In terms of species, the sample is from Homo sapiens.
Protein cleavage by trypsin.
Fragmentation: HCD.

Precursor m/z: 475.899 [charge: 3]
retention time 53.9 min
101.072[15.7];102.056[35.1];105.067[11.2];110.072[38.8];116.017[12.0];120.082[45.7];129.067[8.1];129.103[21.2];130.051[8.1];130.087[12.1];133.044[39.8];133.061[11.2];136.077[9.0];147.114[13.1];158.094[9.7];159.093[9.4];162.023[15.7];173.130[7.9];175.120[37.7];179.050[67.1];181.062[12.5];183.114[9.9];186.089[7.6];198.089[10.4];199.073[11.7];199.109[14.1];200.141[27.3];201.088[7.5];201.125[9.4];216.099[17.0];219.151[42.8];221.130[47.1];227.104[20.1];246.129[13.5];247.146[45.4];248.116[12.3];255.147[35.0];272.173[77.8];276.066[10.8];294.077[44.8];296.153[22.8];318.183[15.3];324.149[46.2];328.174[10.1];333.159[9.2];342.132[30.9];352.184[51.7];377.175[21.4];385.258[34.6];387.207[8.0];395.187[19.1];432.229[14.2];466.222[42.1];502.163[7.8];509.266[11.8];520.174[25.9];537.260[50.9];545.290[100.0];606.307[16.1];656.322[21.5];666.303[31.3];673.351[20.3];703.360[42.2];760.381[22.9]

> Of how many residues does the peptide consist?
A total of 12 residues.

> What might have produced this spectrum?
1) HWAAAQ(deam)SQC(cam)LPR | confident, 99%

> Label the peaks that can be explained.
101.072  Q immonium
110.072  H immonium
133.044  C(cam) immonium
158.094  y1-NH3
159.093  W immonium
175.120  y1
198.089  int(SQ-H2O)
201.088  int(AQ(deam))
216.099  int(SQ)
255.147  y2-NH3
272.173  y2
296.153  a2
324.149  b2
377.175  b7++
385.258  y3
395.187  b3
466.222  b4
509.266  a5
537.260  b5
545.290  y4
656.322  y5-NH3
666.303  b6
673.351  y5
760.381  y6

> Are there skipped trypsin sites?
No, none.